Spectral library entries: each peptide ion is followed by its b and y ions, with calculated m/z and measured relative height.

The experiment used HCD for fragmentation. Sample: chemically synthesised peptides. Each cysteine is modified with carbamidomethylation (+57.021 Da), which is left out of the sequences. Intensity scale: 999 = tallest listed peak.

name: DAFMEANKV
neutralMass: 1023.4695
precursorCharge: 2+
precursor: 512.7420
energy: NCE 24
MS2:
- 118.086 | 90 "y1"
- 187.071 | 420 "b2"
- 246.181 | 90 "y2"
- 334.140 | 599 "b3"
- 346.176 | 50 "y6^2+"
- 360.224 | 100 "y3"
- 419.710 | 649 "y7^2+"
- 431.261 | 270 "y4"
- 454.203 | 60 "b8^2+"
- 455.229 | 10 "y8^2+"
- 465.180 | 90 "b4"
- 560.304 | 709 "y5"
- 594.223 | 90 "b5"
- 665.260 | 60 "b6"
- 691.344 | 999 "y6"
- 779.303 | 40 "b7"
- 838.413 | 559 "y7"
- 907.398 | 50 "b8"

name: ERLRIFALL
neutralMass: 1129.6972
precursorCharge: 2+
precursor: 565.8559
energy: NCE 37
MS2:
- 132.102 | 708 "y1"
- 245.186 | 541 "y2"
- 278.172 | 458 "b4^2+"
- 286.151 | 208 "b2"
- 334.714 | 83 "b5^2+"
- 408.248 | 250 "b6^2+"
- 443.767 | 541 "b7^2+"
- 500.309 | 541 "b8^2+"
- 501.335 | 999 "y8^2+"
- 732.477 | 250 "y6"
- 845.561 | 416 "y7"
- 886.526 | 166 "b7"

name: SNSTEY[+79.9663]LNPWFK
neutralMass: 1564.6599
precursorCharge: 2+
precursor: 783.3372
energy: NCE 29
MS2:
- 147.113 | 210 "y1"
- 202.082 | 529 "b2"
- 289.114 | 160 "b3"
- 294.181 | 300 "y2"
- 480.261 | 100 "y3"
- 519.205 | 30 "b5"
- 577.313 | 999 "y4"
- 588.760 | 70 "y8^2+"
- 639.284 | 160 "y9^2+"
- 682.800 | 70 "y10^2+"
- 691.356 | 360 "y5"
- 762.234 | 30 "b6"
- 804.440 | 320 "y6"
- 875.318 | 20 "b7"
- 1047.470 | 549 "y7"
- 1176.513 | 480 "y8"
- 1277.560 | 430 "y9"
- 1364.592 | 300 "y10"

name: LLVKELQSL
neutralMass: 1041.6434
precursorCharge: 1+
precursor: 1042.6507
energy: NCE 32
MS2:
- 227.175 | 689 "b2"
- 326.244 | 250 "b3"
- 347.193 | 30 "y3"
- 454.339 | 190 "b4"
- 460.277 | 20 "y4"
- 583.381 | 999 "b5"
- 696.465 | 629 "b6"
- 717.414 | 410 "y6"
- 816.483 | 160 "y7"
- 824.524 | 330 "b7"
- 911.556 | 170 "b8"
- 929.567 | 60 "y8"

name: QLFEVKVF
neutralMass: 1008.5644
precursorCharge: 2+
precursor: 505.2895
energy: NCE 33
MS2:
- 166.086 | 933 "y1"
- 242.150 | 360 "b2"
- 265.155 | 559 "y2"
- 384.718 | 186 "y6^2+"
- 389.218 | 133 "b3"
- 393.250 | 999 "y3"
- 422.750 | 107 "b7^2+"
- 492.318 | 853 "y4"
- 518.261 | 147 "b4"
- 621.361 | 506 "y5"
- 768.429 | 559 "y6"
- 844.493 | 27 "b7"
- 881.513 | 53 "y7"

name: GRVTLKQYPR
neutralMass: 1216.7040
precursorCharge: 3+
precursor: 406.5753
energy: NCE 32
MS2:
- 136.589 | 40 "y2^2+"
- 175.119 | 809 "y1"
- 207.627 | 20 "b4^2+"
- 214.130 | 150 "b2"
- 272.172 | 529 "y2"
- 282.150 | 10 "y4^2+"
- 313.198 | 70 "b3"
- 346.198 | 40 "y5^2+"
- 392.245 | 160 "b7^2+"
- 414.246 | 509 "b4"
- 435.235 | 579 "y3"
- 473.777 | 10 "b8^2+"
- 502.798 | 20 "y8^2+"
- 527.330 | 420 "b5"
- 563.294 | 999 "y4"
- 691.389 | 190 "y5"
- 783.484 | 20 "b7"

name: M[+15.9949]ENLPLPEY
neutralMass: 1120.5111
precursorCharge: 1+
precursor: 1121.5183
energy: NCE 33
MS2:
- 277.085 | 390 "b2"
- 311.124 | 30 "y2"
- 391.128 | 559 "b3"
- 408.177 | 999 "y3"
- 504.212 | 519 "b4"
- 521.261 | 40 "y4"
- 601.265 | 140 "b5"
- 618.313 | 150 "y5"
- 714.349 | 70 "b6"
- 731.397 | 40 "y6"

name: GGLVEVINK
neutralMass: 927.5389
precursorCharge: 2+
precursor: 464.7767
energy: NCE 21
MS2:
- 115.050 | 10 "b2"
- 147.113 | 50 "y1"
- 228.134 | 539 "b3"
- 261.156 | 140 "y2"
- 327.203 | 230 "b4"
- 351.213 | 130 "y6^2+"
- 374.240 | 120 "y3"
- 407.755 | 190 "y7^2+"
- 436.266 | 10 "y8^2+"
- 456.245 | 80 "b5"
- 473.308 | 200 "y4"
- 555.314 | 80 "b6"
- 602.351 | 999 "y5"
- 668.398 | 40 "b7"
- 701.419 | 769 "y6"
- 782.441 | 10 "b8"
- 814.503 | 30 "y7"

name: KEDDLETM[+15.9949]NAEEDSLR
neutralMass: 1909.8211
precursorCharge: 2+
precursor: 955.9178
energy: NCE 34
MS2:
- 175.119 | 379 "y1"
- 373.172 | 471 "b3"
- 375.235 | 999 "y3"
- 488.199 | 551 "b4"
- 490.262 | 368 "y4"
- 601.283 | 287 "b5"
- 619.305 | 379 "y5"
- 730.325 | 195 "b6"
- 748.347 | 230 "y6"
- 819.384 | 413 "y7"
- 933.427 | 586 "y8"
- 1181.510 | 218 "y10"
- 1310.553 | 356 "y11"
- 1423.637 | 172 "y12"
- 1538.664 | 161 "y13"